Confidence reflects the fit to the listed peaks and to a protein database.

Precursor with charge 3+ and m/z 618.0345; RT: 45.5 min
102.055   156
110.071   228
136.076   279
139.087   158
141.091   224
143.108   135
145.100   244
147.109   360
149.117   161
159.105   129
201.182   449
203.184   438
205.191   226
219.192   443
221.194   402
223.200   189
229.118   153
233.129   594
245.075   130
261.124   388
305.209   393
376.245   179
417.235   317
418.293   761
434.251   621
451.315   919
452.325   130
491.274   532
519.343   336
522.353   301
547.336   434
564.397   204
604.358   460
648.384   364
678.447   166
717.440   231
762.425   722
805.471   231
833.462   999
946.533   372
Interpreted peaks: 833.462 (b5+) | 451.315 (y1+) | 418.293 (b1+) | 762.425 (b4+) | 305.209 (intact tag) | 946.533 (b6+) | 648.384 (b3+) | 519.343 (b2+) | 805.471 (a5+) | 564.397 (y2+) | 678.447 (y3+) | 102.055 (immonium E)
Assignment: [iTRAQ8plex]-ITENAIVENLK[iTRAQ8plex]
Probability correct: 0.99
Close rivals: n/a
Elemental formula: C68[13C]14H142N20[15N]2O25
Share of listed intensity explained: 40%
Backbone bonds with an ion: 9 of 10
Observed mass: 1851.082 Da
Residues whose order the peaks leave open: V7-E8

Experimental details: The sample was prepared from Capra hircus. Sample details: strain: Anhui white goat; material: ovary; itraq mix: prepubertal and pubertal ovaries. Protein digestion was performed with trypsin. The spectra were recorded on Q Exactive HF.